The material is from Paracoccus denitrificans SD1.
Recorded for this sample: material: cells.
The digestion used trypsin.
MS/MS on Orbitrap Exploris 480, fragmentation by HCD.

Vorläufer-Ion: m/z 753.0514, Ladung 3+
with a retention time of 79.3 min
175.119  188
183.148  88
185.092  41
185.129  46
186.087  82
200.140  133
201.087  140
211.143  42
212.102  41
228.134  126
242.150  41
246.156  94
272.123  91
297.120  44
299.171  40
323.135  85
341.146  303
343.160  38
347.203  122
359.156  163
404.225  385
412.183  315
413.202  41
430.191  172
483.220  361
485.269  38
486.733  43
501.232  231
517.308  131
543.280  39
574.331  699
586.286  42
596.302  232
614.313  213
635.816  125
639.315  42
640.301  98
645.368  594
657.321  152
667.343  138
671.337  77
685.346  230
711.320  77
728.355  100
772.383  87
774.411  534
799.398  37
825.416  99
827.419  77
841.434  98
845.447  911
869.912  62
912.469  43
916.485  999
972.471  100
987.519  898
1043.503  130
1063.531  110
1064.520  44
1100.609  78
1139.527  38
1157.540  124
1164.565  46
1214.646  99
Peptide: ETQAALASAEANLAAAEAGIGTAR, probability 0.99
Mods: none
Elemental formula: C93H157N29O36
Theoretical neutral mass: 2256.1346 Da
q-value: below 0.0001
Taxon: Paracoccus denitrificans
Observed mass: 2256.132 Da
Residues whose order the peaks leave open: E1-Q3, A9-E10
Ion assignments:
916.485  y10
845.447  y9
987.519  y11
574.331  y6
645.368  y7
774.411  y8
404.225  y4
483.220  b5-H2O
412.183  b4-H2O
341.146  b3-H2O
596.302  b6-H2O
501.232  b5
685.346  b7
614.313  b6
175.119  y1
430.191  b4
359.156  b3
201.087  internal-AE
667.343  b7-H2O
200.140  internal-NL-CO
517.308  y5
1043.503  b11
228.134  internal-NL
1157.540  b12
347.203  y3
972.471  b10
825.416  b9-H2O
1214.646  y13
246.156  y2
272.123  internal-AEA
772.383  b8
186.087  internal-AN
1100.609  y12
185.129  internal-AL
242.150  internal-AGI
299.171  internal-ANL
1139.527  b12-H2O
343.160  internal-AAAE